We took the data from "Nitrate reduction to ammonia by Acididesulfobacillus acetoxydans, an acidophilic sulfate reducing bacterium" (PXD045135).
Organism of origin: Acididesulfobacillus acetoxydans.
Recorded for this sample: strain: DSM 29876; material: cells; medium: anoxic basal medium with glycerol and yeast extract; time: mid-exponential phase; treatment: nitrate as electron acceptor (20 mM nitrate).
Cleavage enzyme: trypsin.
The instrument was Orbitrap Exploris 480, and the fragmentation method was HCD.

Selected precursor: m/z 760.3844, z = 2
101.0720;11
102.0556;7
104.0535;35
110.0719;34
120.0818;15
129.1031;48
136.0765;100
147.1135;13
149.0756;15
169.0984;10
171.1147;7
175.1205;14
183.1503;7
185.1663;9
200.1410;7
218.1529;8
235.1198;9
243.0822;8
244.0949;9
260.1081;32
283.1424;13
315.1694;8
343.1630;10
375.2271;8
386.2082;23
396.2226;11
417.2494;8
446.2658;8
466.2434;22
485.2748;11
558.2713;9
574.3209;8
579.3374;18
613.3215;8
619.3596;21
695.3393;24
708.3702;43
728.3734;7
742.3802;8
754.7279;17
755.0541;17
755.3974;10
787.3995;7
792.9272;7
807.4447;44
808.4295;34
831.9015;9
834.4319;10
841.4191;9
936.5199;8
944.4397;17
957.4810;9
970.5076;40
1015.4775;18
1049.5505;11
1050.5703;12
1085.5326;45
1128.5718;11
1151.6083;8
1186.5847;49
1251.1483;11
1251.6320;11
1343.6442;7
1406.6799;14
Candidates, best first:
1) LGYTDYVELGYAR	99%
Modified residues: none
Monoisotopic mass: 1518.7355 Da
Cleavages seen: 10 of 12
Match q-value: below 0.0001
Protein: Oligoendopeptidase F (DEACI_1068, A0A8S0Y288)
Measured neutral mass: 1518.754 Da
Stretches of unproven order: G10-A12
Peak annotations: 136.0765 is immonium Y, 1186.5847 is y10, 1085.5326 is y9, 807.4447 is y7, 708.3702 is y6, 970.5076 is y8, 466.2434 is y4, 579.3374 is y5, 1406.6799 is y12, 175.1205 is y1, 171.1147 is b2, 102.0556 is immonium E
Probably co-isolated: ERVIDESDALTNKLYDEIR (3+), giving 417.2494 is y3, 695.3393 is y5, 742.3802 is b6, 808.4295 is y6, 936.5199 is y7, 944.4397 is b8, 1015.4775 is b9, 1050.5703 is y8, 1151.6083 is y9